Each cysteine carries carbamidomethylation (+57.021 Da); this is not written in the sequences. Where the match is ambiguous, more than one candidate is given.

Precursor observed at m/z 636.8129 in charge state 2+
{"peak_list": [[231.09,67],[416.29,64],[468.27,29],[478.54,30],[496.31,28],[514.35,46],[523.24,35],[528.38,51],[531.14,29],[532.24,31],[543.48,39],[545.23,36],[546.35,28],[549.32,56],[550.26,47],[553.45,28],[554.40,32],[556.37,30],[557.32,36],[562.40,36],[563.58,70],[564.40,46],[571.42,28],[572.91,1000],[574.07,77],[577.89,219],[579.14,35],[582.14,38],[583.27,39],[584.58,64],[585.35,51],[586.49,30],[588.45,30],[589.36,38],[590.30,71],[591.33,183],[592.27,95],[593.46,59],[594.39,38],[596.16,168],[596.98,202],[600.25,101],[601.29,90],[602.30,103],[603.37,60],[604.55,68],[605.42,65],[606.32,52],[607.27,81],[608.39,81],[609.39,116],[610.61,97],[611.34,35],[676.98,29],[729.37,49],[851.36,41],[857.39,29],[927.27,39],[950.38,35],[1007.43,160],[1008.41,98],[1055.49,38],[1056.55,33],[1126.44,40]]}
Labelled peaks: 416.29 is y4; 851.36 is y7 +CCD; 950.38 is y8 +V; 1007.43 is y9 +G; 572.91 is y10(2+) +H; 582.14 is b5; 857.39 is b7 +CD; 1055.49 is b9 +VV; 514.35 is y5-NH3; 1008.41 is y9 M+1
Best candidate: KHGVCCDVVAK - very high, 99%
Mass error: -0.2 ppm | Precursor neutral mass: 1271.611 Da

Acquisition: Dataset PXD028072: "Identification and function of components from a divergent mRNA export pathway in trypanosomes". organism=Trypanosoma cruzi Dm28c. Experimental condition: strain: Dm28c; genotype: wild type. The enzyme used for digestion was trypsin. Instrument = LTQ Orbitrap XL ETD. The fragment scans are low resolution (about ±0.5 m/z).